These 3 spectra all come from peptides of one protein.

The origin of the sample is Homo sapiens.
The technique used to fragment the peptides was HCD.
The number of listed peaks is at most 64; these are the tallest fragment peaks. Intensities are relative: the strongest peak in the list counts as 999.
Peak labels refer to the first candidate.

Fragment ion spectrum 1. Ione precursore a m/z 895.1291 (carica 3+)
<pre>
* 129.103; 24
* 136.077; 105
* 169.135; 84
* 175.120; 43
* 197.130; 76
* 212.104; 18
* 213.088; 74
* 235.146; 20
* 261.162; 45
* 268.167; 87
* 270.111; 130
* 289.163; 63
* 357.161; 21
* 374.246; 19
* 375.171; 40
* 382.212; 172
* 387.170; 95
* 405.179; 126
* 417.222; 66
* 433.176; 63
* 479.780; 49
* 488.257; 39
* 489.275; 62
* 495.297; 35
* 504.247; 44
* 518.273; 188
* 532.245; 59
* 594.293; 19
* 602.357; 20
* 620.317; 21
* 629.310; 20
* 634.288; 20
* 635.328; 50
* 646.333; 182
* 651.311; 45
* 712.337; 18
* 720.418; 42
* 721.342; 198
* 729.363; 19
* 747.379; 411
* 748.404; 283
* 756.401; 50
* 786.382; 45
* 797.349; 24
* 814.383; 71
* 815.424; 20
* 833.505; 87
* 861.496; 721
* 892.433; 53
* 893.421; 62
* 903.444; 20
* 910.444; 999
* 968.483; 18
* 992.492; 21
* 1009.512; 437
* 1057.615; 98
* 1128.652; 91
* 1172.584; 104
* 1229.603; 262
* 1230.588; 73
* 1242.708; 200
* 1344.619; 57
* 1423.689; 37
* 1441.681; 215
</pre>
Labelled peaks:
- y7, 910.444
- b7, 861.496
- y8, 1009.512
- y6, 747.379
- b6, 748.404
- y10, 1229.603
- y12, 1441.681
- b11, 1242.708
- y12²⁺, 721.342
- y4, 518.273
- y5, 646.333
- PVAN internal, 382.212
- PDG internal, 270.111
- imm Y, 136.077
- y9, 1172.584
- b9, 1057.615
- b10, 1128.652
- a7, 833.505
- PVA internal, 268.167
- PV-CO internal, 169.135
- PV internal, 197.130
- PD internal, 213.088
- y3, 417.222
- y2, 289.163
- PDGY internal, 433.176
- y7-NH3, 893.421
- DIFL internal, 489.275
- PDGYV internal, 532.245
- y11, 1344.619
- y7-H2O, 892.433
- b14²⁺, 756.401
- b5, 635.328
- b8²⁺, 479.780
- IF internal, 261.162
- y1, 175.120
- a6, 720.418
- b3, 375.171
- b4, 488.257
- y12-H2O, 1423.689
- b3-H2O, 357.161
- y8-NH3, 992.492
- y16-NH3²⁺, 903.444
- y5-NH3, 629.310
- PVANPD internal, 594.293
- y6-H2O, 729.363
- IFL internal, 374.246
- y17²⁺, 968.483
- y12-H2O²⁺, 712.337
- NP internal, 212.104
Likeliest peptide: KMDIFLLPVANPDGYVYTQTQNR (prob. 0.99)

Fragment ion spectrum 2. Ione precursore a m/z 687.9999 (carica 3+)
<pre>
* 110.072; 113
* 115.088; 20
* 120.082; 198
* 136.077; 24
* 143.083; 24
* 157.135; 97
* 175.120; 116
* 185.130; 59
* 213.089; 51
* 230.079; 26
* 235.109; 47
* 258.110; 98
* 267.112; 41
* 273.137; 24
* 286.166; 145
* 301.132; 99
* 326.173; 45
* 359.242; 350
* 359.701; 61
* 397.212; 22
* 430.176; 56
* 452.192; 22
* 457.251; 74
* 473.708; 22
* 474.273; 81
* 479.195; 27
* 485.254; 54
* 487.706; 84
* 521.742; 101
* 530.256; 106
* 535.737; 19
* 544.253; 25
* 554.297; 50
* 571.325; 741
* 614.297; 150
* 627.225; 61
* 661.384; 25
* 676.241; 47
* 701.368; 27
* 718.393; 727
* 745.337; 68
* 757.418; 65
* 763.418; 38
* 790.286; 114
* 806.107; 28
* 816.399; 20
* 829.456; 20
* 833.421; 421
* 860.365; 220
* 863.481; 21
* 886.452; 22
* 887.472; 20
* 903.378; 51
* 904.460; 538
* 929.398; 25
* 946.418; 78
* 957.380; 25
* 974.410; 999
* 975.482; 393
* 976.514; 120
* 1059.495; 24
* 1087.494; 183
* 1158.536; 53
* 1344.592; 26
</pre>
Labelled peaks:
- b8, 974.410
- y5, 571.325
- y6, 718.393
- y8, 904.460
- y7, 833.421
- y3, 359.242
- b7, 860.365
- imm F, 120.082
- b9, 1087.494
- b5, 614.297
- y5²⁺, 286.166
- y1, 175.120
- imm H, 110.072
- YH internal, 301.132
- AAD internal, 258.110
- a2, 157.135
- b8²⁺, 487.706
- y4, 474.273
- a8, 946.418
- b6, 745.337
- y6²⁺, 359.701
- b2, 185.130
- YHE internal, 430.176
- b4, 485.254
- b10, 1158.536
- PD internal, 213.089
- y5-NH3, 554.297
- PDL internal, 326.173
- HE internal, 267.112
- b8-NH3²⁺, 479.195
- y6-NH3, 701.368
- DN internal, 230.079
- b12, 1344.592
- b9²⁺, 544.253
- b8-NH3, 957.380
- YH-CO internal, 273.137
- AA internal, 143.083
- a9, 1059.495
- imm Y, 136.077
- y8-H2O, 886.452
- PDLA internal, 397.212
- y7-NH3, 816.399
- AA-CO internal, 115.088
- b9-NH3²⁺, 535.737
Likeliest peptide: AIYHEMDNIAADFPDLAR (prob. 0.99)

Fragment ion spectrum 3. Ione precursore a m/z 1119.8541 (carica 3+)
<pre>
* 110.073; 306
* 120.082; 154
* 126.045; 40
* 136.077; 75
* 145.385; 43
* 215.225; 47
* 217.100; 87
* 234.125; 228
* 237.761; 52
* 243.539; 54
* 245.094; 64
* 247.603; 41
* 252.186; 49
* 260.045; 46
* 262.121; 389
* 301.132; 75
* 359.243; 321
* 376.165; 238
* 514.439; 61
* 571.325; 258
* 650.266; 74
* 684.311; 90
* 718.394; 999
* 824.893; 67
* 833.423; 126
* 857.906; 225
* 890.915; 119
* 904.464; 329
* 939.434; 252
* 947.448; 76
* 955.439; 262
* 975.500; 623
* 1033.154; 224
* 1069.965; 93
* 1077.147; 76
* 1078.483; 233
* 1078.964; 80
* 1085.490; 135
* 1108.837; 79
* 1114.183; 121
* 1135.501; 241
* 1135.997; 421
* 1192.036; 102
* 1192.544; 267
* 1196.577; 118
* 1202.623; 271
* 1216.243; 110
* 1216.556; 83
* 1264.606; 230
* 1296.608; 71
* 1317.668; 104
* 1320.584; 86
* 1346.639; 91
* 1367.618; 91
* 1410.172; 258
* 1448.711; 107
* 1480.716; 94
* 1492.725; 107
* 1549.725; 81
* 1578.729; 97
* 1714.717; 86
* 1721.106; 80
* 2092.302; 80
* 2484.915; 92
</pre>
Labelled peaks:
- y6, 718.394
- y9, 975.500
- b19²⁺ iso1, 1135.997
- b2, 262.121
- y8, 904.464
- y3, 359.243
- imm H, 110.073
- y11, 1202.623
- b20²⁺ iso1, 1192.544
- b16²⁺, 955.439
- y25²⁺, 1410.172
- y5, 571.325
- y16²⁺, 939.434
- b19²⁺, 1135.501
- b3, 376.165
- b18²⁺, 1078.483
- y22²⁺, 1264.606
- a2, 234.125
- y15²⁺, 857.906
- imm F, 120.082
- y7, 833.423
- prec-NH3³⁺, 1114.183
- b15²⁺, 890.915
- y13, 1448.711
- b20²⁺, 1192.036
- b18-NH3²⁺, 1069.965
- b12, 1367.618
- b12²⁺, 684.311
- b23²⁺, 1320.584
- imm Y, 136.077
- YH internal, 301.132
- b6-NH3, 650.266
- b2-NH3, 245.094
Likeliest peptide: NFNYGAYHSLEAIYHEMDNIAADFPDLAR (prob. 0.99)

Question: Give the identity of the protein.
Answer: Carboxypeptidase A4 (CPA4, Q9UI42).

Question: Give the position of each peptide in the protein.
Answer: NFNYGAYHSLEAIYHEMDNIAADFPDLAR (117-145), AIYHEMDNIAADFPDLAR (128-145), KMDIFLLPVANPDGYVYTQTQNR (214-236).

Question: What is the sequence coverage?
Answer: covered=52; length=421 residues; coverage=12%